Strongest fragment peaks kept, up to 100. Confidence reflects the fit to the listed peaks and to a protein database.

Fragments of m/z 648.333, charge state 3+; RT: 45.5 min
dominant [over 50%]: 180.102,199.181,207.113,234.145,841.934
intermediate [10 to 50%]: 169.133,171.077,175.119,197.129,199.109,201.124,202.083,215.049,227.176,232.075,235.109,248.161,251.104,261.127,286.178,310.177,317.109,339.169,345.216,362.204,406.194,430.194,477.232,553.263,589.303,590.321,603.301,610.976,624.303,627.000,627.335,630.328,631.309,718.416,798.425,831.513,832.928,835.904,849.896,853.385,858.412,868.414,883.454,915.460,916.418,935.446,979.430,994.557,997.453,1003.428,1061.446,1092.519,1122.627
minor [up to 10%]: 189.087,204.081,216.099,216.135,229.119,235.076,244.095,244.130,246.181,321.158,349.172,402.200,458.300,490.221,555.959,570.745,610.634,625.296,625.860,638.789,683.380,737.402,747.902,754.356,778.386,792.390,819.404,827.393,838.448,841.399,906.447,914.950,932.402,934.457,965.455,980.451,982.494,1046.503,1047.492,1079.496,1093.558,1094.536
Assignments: 197.129 is b2-CH4SO, 248.161 is y2, 261.127 is b2, 362.204 is y3, 477.232 is y4, 590.321 is y5, 625.860 is y10^2, 627.000 is parent-CH4SO^3, 627.335 is parent-CH4SO^3 iso1, 683.380 is y11^2, 718.416 is y6, 747.902 is y12^2, 798.425 is y13^2, 831.513 is y7, 832.928 is y14-H2O^2, 841.934 is y14^2, 883.454 is y15-CH4SO^2, 906.447 is y15-H2O^2, 915.460 is y15^2, 932.402 is b8-NH3, 994.557 is y8, 1122.627 is y9
First choice: IM[+15.9949]STEDKQYLKLDNTK (prob. 99%)
PTMs: oxidation on M2; Monoisotopic mass: 1941.9717 Da

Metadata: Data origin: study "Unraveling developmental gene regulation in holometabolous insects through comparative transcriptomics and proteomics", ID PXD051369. The sample derives from Bombyx mori. Recorded for this sample: material: whole animal; time: pupa, day 3 post-pupation; stage: pupa. Digestion enzyme: trypsin. The peptide ions were fragmented by HCD; the mass spectrometer was Orbitrap Exploris 480.